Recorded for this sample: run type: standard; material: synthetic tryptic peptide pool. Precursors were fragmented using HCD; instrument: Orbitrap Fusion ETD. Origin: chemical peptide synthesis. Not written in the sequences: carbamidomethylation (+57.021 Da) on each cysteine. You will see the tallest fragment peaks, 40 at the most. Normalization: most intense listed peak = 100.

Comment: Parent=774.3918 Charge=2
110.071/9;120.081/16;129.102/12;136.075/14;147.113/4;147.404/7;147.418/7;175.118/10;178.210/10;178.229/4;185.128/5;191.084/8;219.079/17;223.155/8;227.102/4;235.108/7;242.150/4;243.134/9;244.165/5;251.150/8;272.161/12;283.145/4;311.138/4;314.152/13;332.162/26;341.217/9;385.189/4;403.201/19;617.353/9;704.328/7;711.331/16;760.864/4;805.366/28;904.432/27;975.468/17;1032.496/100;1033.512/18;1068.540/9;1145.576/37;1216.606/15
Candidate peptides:
  MSLALGAVTEEEAAR - 99%
Mass error: +1.9 ppm
Peptide ends: one end was not made by the enzyme
Residues the ladder does not order: M1-S2, T9-A14
Peak identities: 175.118: y1+ | 185.128: int(LA) | 191.084: a2+ | 219.079: b2+ | 242.150: int(ALG) | 272.161: int(SLA) | 314.152: b3-H2O+ | 332.162: b3+ | 341.217: int(LGAV) | 385.189: b4-H2O+ | 403.201: b4+ | 805.366: y7+ | 904.432: y8+ | 975.468: y9+ | 1032.496: y10+ | 1033.512: y10+ isotope | 1145.576: y11+ | 1216.606: y12+